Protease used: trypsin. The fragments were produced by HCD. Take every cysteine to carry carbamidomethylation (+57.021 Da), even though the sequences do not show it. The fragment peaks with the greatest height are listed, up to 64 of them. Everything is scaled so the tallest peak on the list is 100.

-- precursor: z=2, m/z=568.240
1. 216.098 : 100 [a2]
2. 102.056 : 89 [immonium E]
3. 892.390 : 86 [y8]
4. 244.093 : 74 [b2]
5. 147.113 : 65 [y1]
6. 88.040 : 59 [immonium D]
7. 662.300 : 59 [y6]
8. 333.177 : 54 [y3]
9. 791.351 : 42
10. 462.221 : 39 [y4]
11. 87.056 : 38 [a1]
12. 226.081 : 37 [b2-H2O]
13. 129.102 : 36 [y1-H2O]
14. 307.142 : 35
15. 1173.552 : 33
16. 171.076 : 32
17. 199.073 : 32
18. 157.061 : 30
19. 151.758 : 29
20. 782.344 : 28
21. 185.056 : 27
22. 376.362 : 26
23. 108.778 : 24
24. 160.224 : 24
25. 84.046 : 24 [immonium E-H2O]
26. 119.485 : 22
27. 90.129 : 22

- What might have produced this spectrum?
  NETEAEEADK (0.99)

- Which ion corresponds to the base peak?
  m/z 216.098 is identified as a2, representing the first 2 residues (NE), charge 1+, minus CO.

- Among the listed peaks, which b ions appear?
  b2.

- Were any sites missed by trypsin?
  None.

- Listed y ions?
  y1, y3, y4, y6 and y8.